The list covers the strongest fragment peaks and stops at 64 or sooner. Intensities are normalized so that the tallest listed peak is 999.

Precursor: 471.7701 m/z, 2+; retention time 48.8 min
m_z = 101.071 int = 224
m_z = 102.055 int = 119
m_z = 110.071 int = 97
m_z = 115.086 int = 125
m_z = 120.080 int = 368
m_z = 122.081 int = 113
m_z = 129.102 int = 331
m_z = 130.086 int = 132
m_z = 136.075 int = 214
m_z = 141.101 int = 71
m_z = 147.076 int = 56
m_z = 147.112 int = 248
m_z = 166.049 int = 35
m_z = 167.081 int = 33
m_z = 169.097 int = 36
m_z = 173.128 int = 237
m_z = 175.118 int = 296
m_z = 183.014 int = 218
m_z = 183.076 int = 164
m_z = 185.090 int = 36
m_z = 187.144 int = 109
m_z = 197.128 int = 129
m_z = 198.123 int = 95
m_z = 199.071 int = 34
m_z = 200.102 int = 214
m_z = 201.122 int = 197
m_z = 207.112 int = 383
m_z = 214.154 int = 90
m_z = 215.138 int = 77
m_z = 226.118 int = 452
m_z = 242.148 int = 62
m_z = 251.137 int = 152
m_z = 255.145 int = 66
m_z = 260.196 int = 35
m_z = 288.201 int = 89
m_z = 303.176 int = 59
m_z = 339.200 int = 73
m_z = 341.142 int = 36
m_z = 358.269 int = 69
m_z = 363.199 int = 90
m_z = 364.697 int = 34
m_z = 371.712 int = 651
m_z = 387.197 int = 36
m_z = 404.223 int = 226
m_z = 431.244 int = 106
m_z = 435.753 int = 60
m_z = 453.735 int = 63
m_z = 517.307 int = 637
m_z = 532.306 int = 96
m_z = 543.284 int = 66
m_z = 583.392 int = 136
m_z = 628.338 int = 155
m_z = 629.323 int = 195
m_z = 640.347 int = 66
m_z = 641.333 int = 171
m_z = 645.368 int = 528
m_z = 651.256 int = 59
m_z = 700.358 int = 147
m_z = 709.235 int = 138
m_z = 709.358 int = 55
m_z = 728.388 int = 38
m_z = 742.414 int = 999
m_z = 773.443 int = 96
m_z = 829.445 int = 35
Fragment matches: [(175.118, "y1"), (303.176, "y2"), (404.223, "y3"), (517.307, "y4"), (645.368, "y5"), (742.414, "y6"), (371.712, "y6 2+"), (829.445, "y7"), (201.122, "b2"), (387.197, "y3-NH3"), (628.338, "y5-NH3"), (363.199, "y6-NH3 2+"), (173.128, "a2"), (339.200, "internal PQL"), (101.071, "imm Q")]
Peptide: LSPQLTQR (firm)
Explained intensity: 42%
Bonds covered: 7 of 7
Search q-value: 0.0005
Source protein: ABC-type transport auxiliary lipoprotein component domain-containing protein (VC_1755, Q9KR87)
Protein positions: 84-91
Observed mass: 941.526 Da
Order taken from the database: none

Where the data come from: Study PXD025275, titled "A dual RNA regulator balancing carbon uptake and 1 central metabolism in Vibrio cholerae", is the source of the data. Sample origin: Vibrio cholerae O1 biovar El Tor str. N16961. Conditions of this sample: material: cell lysate immunoprecipitate; genotype: wild type with empty vector control; treatment: anti-FLAG pull-down; medium: LB; time: mid-log phase. Proteins were digested with trypsin. Which instrument and fragmentation? Q Exactive Plus and HCD.